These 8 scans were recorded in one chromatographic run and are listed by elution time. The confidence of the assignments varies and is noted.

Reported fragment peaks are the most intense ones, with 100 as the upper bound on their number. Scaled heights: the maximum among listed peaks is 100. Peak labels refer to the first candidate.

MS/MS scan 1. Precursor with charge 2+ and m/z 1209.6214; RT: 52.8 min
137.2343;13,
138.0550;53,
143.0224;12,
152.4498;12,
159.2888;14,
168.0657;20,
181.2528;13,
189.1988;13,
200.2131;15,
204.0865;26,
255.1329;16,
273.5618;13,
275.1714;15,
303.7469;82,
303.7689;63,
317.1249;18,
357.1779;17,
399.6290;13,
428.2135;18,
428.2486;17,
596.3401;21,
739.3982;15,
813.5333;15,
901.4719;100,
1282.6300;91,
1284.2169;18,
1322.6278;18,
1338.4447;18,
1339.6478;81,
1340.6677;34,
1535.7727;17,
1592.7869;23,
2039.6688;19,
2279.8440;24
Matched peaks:
- 275.1714: y3 +GAK
- 901.4719: y10
- 1282.6300: y14
- 1339.6478: y15 +G
- 1535.7727: y17 +PV
- 1592.7869: y18 +G
- 739.3982: b8
- 1322.6278: y15-NH3
- 428.2135: internal P[+15.9949]GLSG
Ranked matches:
#1 GEVGLP[+15.9949]GLSGPVGPP[+15.9949]GNP[+15.9949]GANGLTGAK, probability 0.35
#2 something else, probability 0.65

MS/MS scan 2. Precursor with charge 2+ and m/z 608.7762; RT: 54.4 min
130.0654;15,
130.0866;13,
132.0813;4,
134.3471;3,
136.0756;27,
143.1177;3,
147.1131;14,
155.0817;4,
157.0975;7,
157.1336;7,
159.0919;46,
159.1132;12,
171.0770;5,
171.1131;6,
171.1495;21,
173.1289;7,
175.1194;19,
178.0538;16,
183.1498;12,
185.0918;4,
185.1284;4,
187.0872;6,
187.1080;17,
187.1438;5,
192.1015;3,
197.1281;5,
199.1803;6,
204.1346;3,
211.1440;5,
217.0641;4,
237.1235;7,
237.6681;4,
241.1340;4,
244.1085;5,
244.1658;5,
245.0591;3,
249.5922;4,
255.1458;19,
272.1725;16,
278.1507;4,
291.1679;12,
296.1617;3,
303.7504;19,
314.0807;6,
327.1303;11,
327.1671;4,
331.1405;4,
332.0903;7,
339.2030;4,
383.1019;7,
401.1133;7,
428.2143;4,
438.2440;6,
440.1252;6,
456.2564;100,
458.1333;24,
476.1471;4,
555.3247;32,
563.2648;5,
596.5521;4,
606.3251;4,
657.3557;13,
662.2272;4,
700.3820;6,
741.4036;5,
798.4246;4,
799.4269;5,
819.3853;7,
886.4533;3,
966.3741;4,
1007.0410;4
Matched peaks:
- 175.1194: y1 +R
- 272.1725: y2 +P
- 456.2564: y4 +PS
- 555.3247: y5 +V
- 741.4036: y6 +W
- 798.4246: y7 +G
- 245.0591: b2 +C[+39.9949]T
- 332.0903: b3 +S
- 476.1471: b5 +SG
- 662.2272: b6 +W
- 255.1458: y2-NH3
- 438.2440: y4-H2O
- 314.0807: b3-H2O
- 401.1133: b4-H2O
- 458.1333: b5-H2O
- 217.0641: a2
- 157.0975: internal PS-CO
- 185.0918: internal PS
- 197.1281: internal VP
- 244.1085: internal GW
- 331.1405: internal SGW
- 159.0919: Imm-W
Ranked matches:
#1 C[+39.9949]TSSGWVPSPR, probability 0.75
#2 something else, probability 0.25

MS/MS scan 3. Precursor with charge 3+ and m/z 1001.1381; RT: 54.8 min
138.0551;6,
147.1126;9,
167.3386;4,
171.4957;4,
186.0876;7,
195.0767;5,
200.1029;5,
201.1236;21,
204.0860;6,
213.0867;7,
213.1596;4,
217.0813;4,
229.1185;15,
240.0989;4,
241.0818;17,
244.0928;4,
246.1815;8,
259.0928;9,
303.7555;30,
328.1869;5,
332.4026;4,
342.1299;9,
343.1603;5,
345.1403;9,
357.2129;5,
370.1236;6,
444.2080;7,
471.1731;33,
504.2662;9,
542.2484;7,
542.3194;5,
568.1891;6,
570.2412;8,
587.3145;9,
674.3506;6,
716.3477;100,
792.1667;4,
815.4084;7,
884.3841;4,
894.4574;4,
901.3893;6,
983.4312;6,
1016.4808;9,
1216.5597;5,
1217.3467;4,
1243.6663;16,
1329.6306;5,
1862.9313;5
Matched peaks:
- 147.1126: y1 +K
- 246.1815: y2 +V
- 504.2662: y4 +EE
- 716.3477: y6 +PD
- 815.4084: y7 +V
- 1016.4808: y9 +NS
- 1329.6306: y12 +NAQ
- 901.3893: b8
- 357.2129: y3-H2O
- 240.0989: b2-H2O
- 241.0818: b2-NH3
- 370.1236: b3-NH3
- 983.4312: b9-NH3
- 328.1869: internal VEV
- 342.1299: internal PDE
- 343.1603: internal DQV
- 345.1403: internal TDQ
- 444.2080: internal QVTD
- 471.1731: internal PDEE
- 570.2412: internal PDEEV
Ranked matches:
#1 QEEESLGQVTDQVEVNAQNSVPDEEVK as its M+1 isotope, probability 0.90
Organism: Equus caballus

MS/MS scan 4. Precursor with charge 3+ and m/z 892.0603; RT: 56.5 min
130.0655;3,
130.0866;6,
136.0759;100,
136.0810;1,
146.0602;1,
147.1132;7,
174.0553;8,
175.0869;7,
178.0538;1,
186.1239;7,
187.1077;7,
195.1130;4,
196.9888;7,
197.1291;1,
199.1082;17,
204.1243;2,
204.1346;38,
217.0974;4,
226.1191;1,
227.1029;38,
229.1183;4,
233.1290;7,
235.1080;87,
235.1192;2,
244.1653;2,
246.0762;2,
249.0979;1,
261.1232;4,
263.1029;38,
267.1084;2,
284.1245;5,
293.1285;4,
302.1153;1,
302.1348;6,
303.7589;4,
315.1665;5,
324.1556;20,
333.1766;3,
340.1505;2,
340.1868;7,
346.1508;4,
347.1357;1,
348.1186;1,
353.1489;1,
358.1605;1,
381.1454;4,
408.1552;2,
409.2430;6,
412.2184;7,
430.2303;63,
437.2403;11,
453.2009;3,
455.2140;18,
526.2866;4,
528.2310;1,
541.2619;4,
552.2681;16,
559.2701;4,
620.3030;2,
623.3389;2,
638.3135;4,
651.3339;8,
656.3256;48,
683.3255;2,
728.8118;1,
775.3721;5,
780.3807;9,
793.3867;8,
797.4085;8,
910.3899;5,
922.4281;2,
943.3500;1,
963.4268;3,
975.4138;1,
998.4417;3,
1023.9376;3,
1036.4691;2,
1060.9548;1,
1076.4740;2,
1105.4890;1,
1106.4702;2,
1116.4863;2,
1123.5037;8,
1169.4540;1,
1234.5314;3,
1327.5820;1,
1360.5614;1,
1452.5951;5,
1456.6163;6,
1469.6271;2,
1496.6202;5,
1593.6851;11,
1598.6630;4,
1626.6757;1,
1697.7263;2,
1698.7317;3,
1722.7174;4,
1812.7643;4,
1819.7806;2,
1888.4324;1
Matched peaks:
- 147.1132: y1 +K
- 204.1346: y2 +G
- 333.1766: y3 +E
- 430.2303: y4 +P
- 559.2701: y5 +E
- 656.3256: y6 +P
- 793.3867: y7 +H
- 922.4281: y8 +E
- 1036.4691: y9 +N
- 1123.5037: y10 +S
- 1469.6271: y12 +W[+31.9898]Q
- 1598.6630: y13 +E
- 1697.7263: y14 +V
- 1812.7643: y15 +D
- 963.4268: y16^2 +I
- 263.1029: b2 +DF
- 130.0866: y1-NH3
- 186.1239: y2-H2O
- 187.1077: y2-NH3
- 315.1665: y3-H2O
- 412.2184: y4-H2O
- 541.2619: y5-H2O
- 638.3135: y6-H2O
- 775.3721: y7-H2O
- 453.2009: y8-NH3^2
- 1105.4890: y10-H2O
- 1106.4702: y10-NH3
- 1234.5314: y11-NH3
- 1452.5951: y12-NH3
- 1116.4863: y19-NH3^2
- 408.1552: b3-H2O
- 235.1080: a2
- 195.1130: internal PP
- 199.1082: internal PE-CO
- 227.1029: internal PE
- 229.1183: internal ID
- 233.1290: internal YP-CO
- 235.1192: internal HP
- 249.0979: internal EH-H2O
- 261.1232: internal YP
- 267.1084: internal EH
- 284.1245: internal PEG
- 324.1556: internal PPE
- 340.1505: internal EID-H2O
- 340.1868: internal PEI
- 347.1357: internal W[+31.9898]Q
- 348.1186: internal EW[+31.9898]
- 358.1605: internal EID
- 437.2403: internal PPEI
- 455.2140: internal PEID
- 552.2681: internal PPEID
- 651.3339: internal PPEIDV
- 683.3255: internal PEIDVE
- 136.0759: Imm-Y
- 1698.7317: y14 iso1
Ranked matches:
#1 DFYPPEIDVEW[+31.9898]QSNEHPEPEGK, probability 0.90
Organism: Equus caballus

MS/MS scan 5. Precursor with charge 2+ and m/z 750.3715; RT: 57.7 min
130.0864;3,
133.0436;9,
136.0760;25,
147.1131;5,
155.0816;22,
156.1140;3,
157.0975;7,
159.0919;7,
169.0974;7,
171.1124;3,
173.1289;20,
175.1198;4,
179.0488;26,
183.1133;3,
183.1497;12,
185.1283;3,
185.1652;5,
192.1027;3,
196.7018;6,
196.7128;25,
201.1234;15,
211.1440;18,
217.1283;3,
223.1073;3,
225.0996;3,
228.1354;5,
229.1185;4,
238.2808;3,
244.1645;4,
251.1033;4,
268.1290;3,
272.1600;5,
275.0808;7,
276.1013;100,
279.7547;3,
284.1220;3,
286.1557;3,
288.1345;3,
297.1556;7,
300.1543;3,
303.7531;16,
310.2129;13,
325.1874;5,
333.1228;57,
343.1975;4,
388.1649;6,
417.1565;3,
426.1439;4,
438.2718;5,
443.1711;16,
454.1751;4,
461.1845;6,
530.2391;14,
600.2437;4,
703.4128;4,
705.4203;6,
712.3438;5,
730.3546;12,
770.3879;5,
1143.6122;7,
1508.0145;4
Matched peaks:
- 179.0488: y1 +C[+57.0215]
- 276.1013: y2 +P
- 333.1228: y3 +G
- 461.1845: y4 +Q
- 770.3879: y7 +PIV
- 201.1234: b2 +TV
- 272.1600: b3 +A
- 343.1975: b4 +A
- 730.3546: b7 +C[+57.0215]NL
- 443.1711: y4-H2O
- 183.1133: b2-H2O
- 325.1874: b4-H2O
- 600.2437: b6-NH3
- 712.3438: b7-H2O
- 173.1289: a2
- 244.1645: a3
- 155.0816: internal GP
- 171.1124: internal VA
- 183.1497: internal LP-CO
- 211.1440: internal LP
- 228.1354: internal NL
- 275.0808: internal C[+57.0215]N
- 310.2129: internal PIV
- 388.1649: internal C[+57.0215]NL
- 417.1565: internal AAC[+57.0215]N
- 438.2718: internal NLPI
- 133.0436: Imm-C(cam)
Ranked matches:
#1 TVAAC[+57.0215]NLPIVQGPC[+57.0215], probability 0.99

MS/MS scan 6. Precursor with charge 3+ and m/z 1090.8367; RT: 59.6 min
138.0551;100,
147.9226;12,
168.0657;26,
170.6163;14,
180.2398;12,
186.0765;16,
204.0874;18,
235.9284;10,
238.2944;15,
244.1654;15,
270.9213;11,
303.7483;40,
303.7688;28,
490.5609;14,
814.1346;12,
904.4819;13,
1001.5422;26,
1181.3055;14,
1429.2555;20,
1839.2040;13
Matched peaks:
- 244.1654: y2 +PK
- 904.4819: y9
- 1001.5422: y10 +P
Ranked matches:
#1 DAPWTANSSEKAPDMSSSEEFPSFGAQVAPK as its M+2 isotope, probability 0.60
#2 something else, probability 0.40

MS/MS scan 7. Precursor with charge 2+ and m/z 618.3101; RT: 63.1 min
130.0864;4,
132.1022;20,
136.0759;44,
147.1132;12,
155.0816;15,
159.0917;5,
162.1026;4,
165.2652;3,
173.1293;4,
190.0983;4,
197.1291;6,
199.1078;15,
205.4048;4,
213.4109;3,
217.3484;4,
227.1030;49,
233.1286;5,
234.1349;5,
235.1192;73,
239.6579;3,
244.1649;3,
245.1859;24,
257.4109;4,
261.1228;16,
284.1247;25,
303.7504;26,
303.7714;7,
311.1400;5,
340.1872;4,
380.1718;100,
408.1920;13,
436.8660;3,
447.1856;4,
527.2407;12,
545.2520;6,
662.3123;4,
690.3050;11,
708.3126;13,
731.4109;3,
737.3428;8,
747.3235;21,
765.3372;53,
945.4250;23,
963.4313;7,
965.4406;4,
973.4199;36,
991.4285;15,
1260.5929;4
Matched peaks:
- 132.1022: y1 +L
- 245.1859: y2 +L
- 235.1192: b2 +HP
- 545.2520: b4 +YF
- 708.3126: b5 +Y
- 765.3372: b6 +G
- 991.4285: b8 +PE
- 380.1718: b3-H2O
- 527.2407: b4-H2O
- 690.3050: b5-H2O
- 747.3235: b6-H2O
- 973.4199: b8-H2O
- 737.3428: a6
- 963.4313: a8
- 155.0816: internal GP
- 199.1078: internal PE-CO
- 227.1030: internal PE
- 233.1286: internal PY-CO
- 261.1228: internal PY
- 284.1247: internal GPE
- 311.1400: internal YF
- 340.1872: internal PEL
- 408.1920: internal PYF
- 447.1856: internal YGPE
- 136.0759: Imm-Y
Ranked matches:
#1 HPYFYGPELL, probability 0.99
Organism: Equus caballus

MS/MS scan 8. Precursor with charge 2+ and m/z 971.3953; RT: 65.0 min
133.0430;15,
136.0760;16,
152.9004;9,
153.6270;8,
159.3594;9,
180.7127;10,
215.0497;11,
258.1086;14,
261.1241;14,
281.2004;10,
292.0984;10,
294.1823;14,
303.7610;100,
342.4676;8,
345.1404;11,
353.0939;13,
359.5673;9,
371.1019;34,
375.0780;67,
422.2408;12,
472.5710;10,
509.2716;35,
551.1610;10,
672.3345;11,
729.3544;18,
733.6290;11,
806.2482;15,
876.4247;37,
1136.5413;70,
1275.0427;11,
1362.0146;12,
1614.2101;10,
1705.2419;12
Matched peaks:
- 294.1823: y2 +FK
- 422.2408: y4 +GA
- 509.2716: y5 +S
- 672.3345: y6 +Y
- 729.3544: y7 +G
- 876.4247: y8 +F
- 1136.5413: y10 +PY
- 215.0497: b2 +C[+39.9949]A
- 375.0780: b3 +C[+57.0215]
- 806.2482: b7
- 258.1086: internal QE
- 261.1241: internal PY
- 345.1404: internal SQE
- 133.0430: Imm-C(cam)
- 136.0760: Imm-Y
Ranked matches:
#1 C[+39.9949]AC[+57.0215]SSQEPYFGYSGAFK, probability 0.75
#2 something else, probability 0.25

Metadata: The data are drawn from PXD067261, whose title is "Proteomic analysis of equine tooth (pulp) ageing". The sample under study is from Equus caballus. Label-free proteomics of horse cheek tooth dental pulp to characterise protein changes with ageing and dental disease. Teeth came from mature adult, old healthy and diseased (apical infection) horses, with old healthy teeth as age-matched controls for disease. Experimental condition: material: dental pulp of cheek tooth; extract: guanidine hydrochloride extract. For digestion, trypsin was used. Instrument of acquisition: Q Exactive HF.